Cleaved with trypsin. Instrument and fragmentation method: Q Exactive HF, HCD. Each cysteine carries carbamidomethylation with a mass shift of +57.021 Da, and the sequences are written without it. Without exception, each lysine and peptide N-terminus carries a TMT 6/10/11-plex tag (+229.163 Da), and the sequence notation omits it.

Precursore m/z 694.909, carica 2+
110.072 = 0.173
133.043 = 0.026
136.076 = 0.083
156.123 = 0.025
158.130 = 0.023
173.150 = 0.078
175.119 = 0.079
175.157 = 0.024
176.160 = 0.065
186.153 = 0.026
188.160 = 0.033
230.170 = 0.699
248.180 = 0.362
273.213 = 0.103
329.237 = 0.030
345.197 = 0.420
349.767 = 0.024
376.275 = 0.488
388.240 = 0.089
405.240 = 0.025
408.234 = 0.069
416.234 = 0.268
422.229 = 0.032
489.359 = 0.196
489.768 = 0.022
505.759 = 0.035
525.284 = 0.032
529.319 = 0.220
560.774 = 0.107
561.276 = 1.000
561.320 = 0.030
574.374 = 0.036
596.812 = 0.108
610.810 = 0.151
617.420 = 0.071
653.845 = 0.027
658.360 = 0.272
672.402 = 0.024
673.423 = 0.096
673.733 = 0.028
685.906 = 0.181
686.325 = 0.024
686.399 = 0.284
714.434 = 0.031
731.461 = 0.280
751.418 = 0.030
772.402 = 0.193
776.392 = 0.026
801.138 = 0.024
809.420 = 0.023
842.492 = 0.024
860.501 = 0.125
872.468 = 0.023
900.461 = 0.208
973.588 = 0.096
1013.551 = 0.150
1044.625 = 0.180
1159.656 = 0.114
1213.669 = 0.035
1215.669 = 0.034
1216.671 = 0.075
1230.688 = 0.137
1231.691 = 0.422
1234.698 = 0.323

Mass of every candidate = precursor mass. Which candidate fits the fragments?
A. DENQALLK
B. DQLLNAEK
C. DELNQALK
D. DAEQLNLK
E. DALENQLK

Answer: E
Count of matched b and y ions: 6 for A, 4 for B, 6 for C, 8 for D and 14 for E.

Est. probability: 0.99
Matched peaks: 230.170 -> intact tag, 345.197 -> b1, 376.275 -> y1, 388.240 -> a2, 416.234 -> b2, 489.359 -> y2, 529.319 -> b3, 617.420 -> y3, 658.360 -> b4, 685.906 -> parent-H2O++, 686.399 -> parent-NH3++, 714.434 -> y4-NH3, 731.461 -> y4, 772.402 -> b5, 842.492 -> y5-H2O, 860.501 -> y5, 872.468 -> a6, 900.461 -> b6, 973.588 -> y6, 1013.551 -> b7, 1044.625 -> y7